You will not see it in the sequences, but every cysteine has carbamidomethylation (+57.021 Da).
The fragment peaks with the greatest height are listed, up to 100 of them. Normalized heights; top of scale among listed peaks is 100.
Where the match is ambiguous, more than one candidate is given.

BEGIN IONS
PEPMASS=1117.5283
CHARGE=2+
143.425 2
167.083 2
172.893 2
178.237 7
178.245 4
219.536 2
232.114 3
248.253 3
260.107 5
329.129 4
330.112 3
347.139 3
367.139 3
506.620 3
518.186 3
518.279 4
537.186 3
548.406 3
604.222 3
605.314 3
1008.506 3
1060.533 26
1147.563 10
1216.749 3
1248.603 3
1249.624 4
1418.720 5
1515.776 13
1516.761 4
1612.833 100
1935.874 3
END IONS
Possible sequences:
  QMSMGSPPGLTSPLNMSIEEK (99%)
Modified residues: none; Elemental formula: C93H156N24O33S3; Share of listed intensity explained: 78%; Bonds covered: 10 of 20; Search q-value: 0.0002
Annotation: 232.114: a2 | 260.107: b2 | 329.129: b3-H2O | 330.112: b3-NH3 | 347.139: b3 | 518.279: y4 | 604.222: b6-H2O | 605.314: y5 | 1060.533: y9 | 1147.563: y10 | 1248.603: y11 | 1418.720: y13 | 1515.776: y14 | 1612.833: y15

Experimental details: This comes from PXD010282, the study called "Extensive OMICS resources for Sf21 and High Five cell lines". The study's record names Spodoptera frugiperda and Trichoplusia ni. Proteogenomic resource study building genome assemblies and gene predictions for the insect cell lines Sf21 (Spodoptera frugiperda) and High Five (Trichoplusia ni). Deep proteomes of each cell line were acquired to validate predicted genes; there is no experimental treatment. Experimental condition: strain: High Five; material: cells; extract: tryptic peptides, high pH reversed-phase prefractionated; method: MaxQuant Andromeda peak list, HCD FTMS. Digested with trypsin. Peaks come from MaxQuant's processed lists, in which most multiply charged fragments are given as 1+.